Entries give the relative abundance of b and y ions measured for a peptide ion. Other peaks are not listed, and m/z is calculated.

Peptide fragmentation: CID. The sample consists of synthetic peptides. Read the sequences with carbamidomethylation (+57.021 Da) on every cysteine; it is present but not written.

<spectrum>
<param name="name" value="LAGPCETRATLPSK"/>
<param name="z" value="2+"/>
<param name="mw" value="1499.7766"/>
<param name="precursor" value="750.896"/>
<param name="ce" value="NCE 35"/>
<mz_values>234.145 331.198 444.282 529.258 545.329 585.800 616.366 628.276 630.324 634.327 658.835 677.843 694.354 729.324 772.468 873.515 885.425 956.462 1002.558 1057.510 1162.589 1170.594 1259.641 1316.663 1354.678</mz_values>
<intensity_values>30 500 90 10 30 20 30 40 200 20 639 20 120 50 50 110 40 40 30 140 20 999 10 30 30</intensity_values>
<annotation>"y2" "y3" "y4" "b10^2" "y5" "b11^2" "y6" "b6" "y11^2" "b12^2" "y12^2" "b13^2" "y13^2" "b7" "y7" "y8" "b8" "b9" "y9" "b10" "y10" "b11" "y11" "y12" "b13"</annotation>
</spectrum>

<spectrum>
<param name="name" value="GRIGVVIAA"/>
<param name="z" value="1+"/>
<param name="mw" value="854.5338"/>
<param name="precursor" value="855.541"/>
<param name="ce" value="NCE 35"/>
<mz_values>327.214 384.235 483.304 582.372 642.419 695.456 766.493 798.520</mz_values>
<intensity_values>110 50 190 340 50 460 999 60</intensity_values>
<annotation>"b3" "b4" "b5" "b6" "y7" "b7" "b8" "y8"</annotation>
</spectrum>

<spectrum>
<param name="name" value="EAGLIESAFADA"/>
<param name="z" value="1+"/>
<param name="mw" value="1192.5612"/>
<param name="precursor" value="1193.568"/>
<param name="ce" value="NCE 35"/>
<mz_values>371.193 484.277 494.225 581.257 613.319 700.351 710.299 771.388 823.383 918.457 989.494 993.489 1104.521</mz_values>
<intensity_values>10 50 20 40 90 100 130 400 50 549 999 50 879</intensity_values>
<annotation>"b4" "b5" "y5" "y6" "b6" "b7" "y7" "b8" "y8" "b9" "b10" "y10" "b11"</annotation>
</spectrum>

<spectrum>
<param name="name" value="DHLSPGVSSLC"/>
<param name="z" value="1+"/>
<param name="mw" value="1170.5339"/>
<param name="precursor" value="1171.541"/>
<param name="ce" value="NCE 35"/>
<mz_values>366.177 453.209 466.197 607.283 622.286 706.352 719.339 793.384 806.371 880.416 919.455 993.500 1056.514</mz_values>
<intensity_values>20 50 20 20 10 220 999 120 350 70 90 440 200</intensity_values>
<annotation>"b3" "b4" "y4" "b6" "y6" "b7" "y7" "b8" "y8" "b9" "y9" "b10" "y10"</annotation>
</spectrum>

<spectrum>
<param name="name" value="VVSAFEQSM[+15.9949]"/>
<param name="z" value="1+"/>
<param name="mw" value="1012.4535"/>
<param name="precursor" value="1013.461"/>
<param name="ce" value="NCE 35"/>
<mz_values>357.213 381.144 504.282 510.186 633.324 657.255 728.292 761.383 815.324 848.415 914.392</mz_values>
<intensity_values>20 160 90 130 300 400 260 909 999 709 50</intensity_values>
<annotation>"b4" "y3" "b5" "y4" "b6" "y5" "y6" "b7" "y7" "b8" "y8"</annotation>
</spectrum>

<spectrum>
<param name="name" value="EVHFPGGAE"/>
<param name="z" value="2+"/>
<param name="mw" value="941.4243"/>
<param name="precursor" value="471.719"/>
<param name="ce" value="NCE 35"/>
<mz_values>148.060 219.098 229.118 257.126 276.119 333.140 334.164 357.664 362.674 366.177 398.193 407.198 430.193 513.246 577.262 610.298 667.320 714.321 724.341 795.378</mz_values>
<intensity_values>676 267 56 42 98 113 28 155 28 155 450 113 324 253 127 84 127 225 225 999</intensity_values>
<annotation>"y1" "y2" "b2" "b4^2" "y3" "y4" "b6^2" "y7^2" "b7^2" "b3" "b8^2" "y8^2" "y5" "b4" "y6" "b5" "b6" "y7" "b7" "b8"</annotation>
</spectrum>